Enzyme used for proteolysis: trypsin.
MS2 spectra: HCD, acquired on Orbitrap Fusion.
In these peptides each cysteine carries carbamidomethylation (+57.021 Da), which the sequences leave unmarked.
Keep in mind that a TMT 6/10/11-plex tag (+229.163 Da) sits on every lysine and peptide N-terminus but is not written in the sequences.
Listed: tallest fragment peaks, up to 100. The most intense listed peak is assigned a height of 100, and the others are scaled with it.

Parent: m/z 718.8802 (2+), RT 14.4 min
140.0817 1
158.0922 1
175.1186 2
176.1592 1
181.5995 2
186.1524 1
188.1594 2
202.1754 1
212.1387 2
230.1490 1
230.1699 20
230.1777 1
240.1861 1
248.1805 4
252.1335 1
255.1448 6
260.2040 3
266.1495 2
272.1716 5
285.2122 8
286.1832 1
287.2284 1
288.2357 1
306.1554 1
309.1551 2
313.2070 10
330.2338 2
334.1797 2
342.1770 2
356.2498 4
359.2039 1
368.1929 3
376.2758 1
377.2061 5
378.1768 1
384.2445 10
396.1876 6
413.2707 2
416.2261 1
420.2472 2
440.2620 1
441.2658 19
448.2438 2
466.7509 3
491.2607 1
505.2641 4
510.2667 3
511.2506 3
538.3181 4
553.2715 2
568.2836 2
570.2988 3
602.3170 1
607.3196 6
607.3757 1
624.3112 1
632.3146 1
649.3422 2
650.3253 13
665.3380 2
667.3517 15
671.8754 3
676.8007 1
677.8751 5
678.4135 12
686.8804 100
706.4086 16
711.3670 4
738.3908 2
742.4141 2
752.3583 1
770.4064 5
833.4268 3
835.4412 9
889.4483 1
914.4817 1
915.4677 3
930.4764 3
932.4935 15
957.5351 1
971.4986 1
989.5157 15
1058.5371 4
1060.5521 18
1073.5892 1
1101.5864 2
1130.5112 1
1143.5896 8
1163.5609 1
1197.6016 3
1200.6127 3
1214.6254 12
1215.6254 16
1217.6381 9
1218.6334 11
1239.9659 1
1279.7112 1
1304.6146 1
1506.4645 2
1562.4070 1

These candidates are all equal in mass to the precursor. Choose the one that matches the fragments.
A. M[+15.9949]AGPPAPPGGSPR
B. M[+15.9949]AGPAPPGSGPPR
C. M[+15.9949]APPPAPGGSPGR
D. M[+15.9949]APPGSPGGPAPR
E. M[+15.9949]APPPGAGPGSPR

Choose A, M[+15.9949]AGPPAPPGGSPR.

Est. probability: 99%
Marked peaks: 158.0922 y1-NH3; 175.1186 y1; 230.1699 whole tag; 252.1335 int GPP; 255.1448 y2-NH3; 266.1495 int PPA; 272.1716 y2; 309.1551 int PPGG; 334.1797 y7 2+; 342.1770 y3-NH3; 359.2039 y3; 377.2061 b1; 384.2445 b2-CH4SO; 396.1876 int PPGGS; 416.2261 y4; 420.2472 a2; 441.2658 b3-CH4SO; 448.2438 b2; 466.7509 y10 2+; 505.2641 b3; 538.3181 b4-CH4SO; 553.2715 y6-NH3; 570.2988 y6; 602.3170 b4; 649.3422 y7-H2O; 650.3253 y7-NH3; 667.3517 y7; 686.8804 precursor-CH4SO 2+; 706.4086 b6-CH4SO; 738.3908 y8; 742.4141 a6; 770.4064 b6; 835.4412 y9; 914.4817 y10-H2O; 915.4677 y10-NH3; 932.4935 y10; 957.5351 b9-CH4SO; 971.4986 y11-H2O; 989.5157 y11; 1060.5521 y12; 1101.5864 b11-CH4SO